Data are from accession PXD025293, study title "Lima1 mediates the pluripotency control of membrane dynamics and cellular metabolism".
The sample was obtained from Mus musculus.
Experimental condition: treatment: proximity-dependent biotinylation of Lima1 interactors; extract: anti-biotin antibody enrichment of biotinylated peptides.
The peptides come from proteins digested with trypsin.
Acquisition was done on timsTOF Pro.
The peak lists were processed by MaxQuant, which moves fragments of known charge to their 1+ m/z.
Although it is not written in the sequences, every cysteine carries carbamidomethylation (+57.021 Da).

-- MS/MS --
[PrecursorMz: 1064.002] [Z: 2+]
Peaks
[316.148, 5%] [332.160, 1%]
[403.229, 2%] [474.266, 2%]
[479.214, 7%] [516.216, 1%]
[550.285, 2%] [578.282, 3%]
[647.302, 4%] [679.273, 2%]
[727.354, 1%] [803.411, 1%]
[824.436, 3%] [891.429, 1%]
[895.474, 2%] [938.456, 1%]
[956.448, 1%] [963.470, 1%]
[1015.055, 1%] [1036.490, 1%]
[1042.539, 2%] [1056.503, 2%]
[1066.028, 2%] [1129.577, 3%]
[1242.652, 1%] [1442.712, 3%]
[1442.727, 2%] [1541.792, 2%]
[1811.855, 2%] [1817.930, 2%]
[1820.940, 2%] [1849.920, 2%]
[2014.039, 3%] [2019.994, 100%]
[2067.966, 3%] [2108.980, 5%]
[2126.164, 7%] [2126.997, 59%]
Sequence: SDIYVCM(+15.99)ISFAHNVAAQGK
ID confidence: 0.90
Molecular formula: C92H143N25O29S2 | Theoretical neutral mass: 2125.9925 Da | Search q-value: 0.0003 | Protein match: Rab GDP dissociation inhibitor beta (Gdi2, Q61598) | Location: 330-348 | Protein's organism: Mus musculus
Peak assignments:
403.23 → y4+
474.27 → y5+
824.44 → y8+
895.47 → y9+
1042.54 → y10+
1129.58 → y11+
1242.65 → y12+
1811.86 → y16+
316.15 → b3+
479.21 → b4+
578.28 → b5+
550.29 → a5+
2127.00 → precursor+